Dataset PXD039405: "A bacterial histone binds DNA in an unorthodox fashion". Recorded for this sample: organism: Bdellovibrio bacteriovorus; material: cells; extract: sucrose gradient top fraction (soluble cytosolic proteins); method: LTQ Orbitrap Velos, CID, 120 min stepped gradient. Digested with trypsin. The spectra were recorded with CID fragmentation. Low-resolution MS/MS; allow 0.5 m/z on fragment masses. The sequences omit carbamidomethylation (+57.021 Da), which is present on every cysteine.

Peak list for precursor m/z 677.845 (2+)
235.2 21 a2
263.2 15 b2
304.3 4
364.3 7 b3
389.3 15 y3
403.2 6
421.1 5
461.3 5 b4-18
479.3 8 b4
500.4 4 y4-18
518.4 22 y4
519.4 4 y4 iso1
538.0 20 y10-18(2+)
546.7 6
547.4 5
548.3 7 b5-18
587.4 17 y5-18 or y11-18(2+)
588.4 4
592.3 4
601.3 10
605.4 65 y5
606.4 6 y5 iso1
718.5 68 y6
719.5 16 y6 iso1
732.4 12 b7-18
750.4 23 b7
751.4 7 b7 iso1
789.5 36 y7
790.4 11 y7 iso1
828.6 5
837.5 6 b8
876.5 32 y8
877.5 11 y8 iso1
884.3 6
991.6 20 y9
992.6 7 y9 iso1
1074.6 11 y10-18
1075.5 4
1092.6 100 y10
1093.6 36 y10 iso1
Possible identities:
1. YVTDSAISETLR - 99%
Monoisotopic mass: 1353.6776 Da; Share of listed intensity explained: 91%; Bond coverage: 8 of 11; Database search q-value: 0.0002; Species: Bdellovibrio bacteriovorus